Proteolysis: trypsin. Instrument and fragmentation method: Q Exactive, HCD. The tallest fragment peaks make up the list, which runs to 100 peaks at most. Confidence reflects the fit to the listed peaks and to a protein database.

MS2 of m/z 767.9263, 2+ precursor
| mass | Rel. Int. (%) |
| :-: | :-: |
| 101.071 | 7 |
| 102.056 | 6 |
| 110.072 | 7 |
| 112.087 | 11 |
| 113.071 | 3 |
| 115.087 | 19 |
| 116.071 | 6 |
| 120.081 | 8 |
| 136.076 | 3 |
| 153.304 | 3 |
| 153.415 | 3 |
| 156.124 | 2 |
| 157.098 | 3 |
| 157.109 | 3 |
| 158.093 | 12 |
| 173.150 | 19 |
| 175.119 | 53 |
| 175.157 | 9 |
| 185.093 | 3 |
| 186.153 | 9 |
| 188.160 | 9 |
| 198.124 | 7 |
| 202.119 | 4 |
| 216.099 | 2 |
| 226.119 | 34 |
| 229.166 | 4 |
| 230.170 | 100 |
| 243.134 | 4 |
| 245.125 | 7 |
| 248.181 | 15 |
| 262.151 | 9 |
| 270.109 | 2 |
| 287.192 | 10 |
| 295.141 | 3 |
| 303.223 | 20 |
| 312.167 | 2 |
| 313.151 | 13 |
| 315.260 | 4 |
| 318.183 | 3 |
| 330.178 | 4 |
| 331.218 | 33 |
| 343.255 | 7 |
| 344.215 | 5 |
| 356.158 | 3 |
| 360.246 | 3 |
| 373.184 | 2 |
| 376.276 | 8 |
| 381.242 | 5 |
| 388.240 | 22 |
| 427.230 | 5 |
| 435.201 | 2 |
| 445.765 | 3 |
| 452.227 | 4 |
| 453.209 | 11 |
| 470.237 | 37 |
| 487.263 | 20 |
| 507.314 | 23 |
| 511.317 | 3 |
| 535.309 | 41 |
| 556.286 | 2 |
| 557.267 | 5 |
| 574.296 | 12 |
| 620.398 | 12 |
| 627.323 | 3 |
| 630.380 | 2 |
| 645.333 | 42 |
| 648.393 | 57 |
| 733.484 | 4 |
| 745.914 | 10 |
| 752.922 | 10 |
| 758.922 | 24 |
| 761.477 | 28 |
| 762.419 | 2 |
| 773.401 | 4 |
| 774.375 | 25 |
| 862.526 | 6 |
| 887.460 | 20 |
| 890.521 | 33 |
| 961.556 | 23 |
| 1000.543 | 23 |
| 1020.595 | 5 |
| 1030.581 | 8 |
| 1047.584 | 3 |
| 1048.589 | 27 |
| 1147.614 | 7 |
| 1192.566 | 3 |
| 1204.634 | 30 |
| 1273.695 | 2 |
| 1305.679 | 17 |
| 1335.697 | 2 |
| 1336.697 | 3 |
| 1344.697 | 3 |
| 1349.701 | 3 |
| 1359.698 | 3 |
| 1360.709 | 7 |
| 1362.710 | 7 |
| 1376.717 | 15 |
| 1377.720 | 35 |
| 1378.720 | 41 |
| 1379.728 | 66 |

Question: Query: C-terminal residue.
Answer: Arginine, written R.

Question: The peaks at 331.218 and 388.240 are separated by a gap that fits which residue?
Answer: Here the gap is 57.022, a match for glycine (G) with its residue mass of 57.021.

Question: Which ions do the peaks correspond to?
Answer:
175.12: y(1)
262.15: y(2)
487.26: y(4)
574.30: y(5)
645.33: y(6)
774.38: y(7)
887.46: y(8)
1000.54: y(9)
1147.61: y(10)
1204.63: y(11)
331.22: b(1)
388.24: b(2)
535.31: b(3)
648.39: b(4)
761.48: b(5)
890.52: b(6)
961.56: b(7)
1048.59: b(8)
1273.70: b(10)
157.11: y(1)-18
158.09: y(1)-17
245.13: y(2)-17
373.18: y(3)-17
470.24: y(4)-17
556.29: y(5)-18
557.27: y(5)-17
627.32: y(6)-18
630.38: b(4)-18
1030.58: b(8)-18
303.22: a(1)
360.25: a(2)
507.31: a(3)
620.40: a(4)
733.48: a(5)
862.53: a(6)
1020.60: a(8)
758.92: p-18^2
157.10: internal SP-28
185.09: internal SP
198.12: internal PQ-28
216.10: internal QS
226.12: internal PQ
243.13: internal IE
295.14: internal SPQ-18
313.15: internal SPQ
318.18: internal GFL
101.07: imm. Q
102.06: imm. E
112.09: imm. R-17
120.08: imm. F
230.17: whole tag

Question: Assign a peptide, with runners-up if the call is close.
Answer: {"[+229.1629]-TGFLIEASPQSR": "99%"}

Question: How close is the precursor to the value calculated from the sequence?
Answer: Referenced to the computed m/z of 767.9250, the error is +1.7 ppm.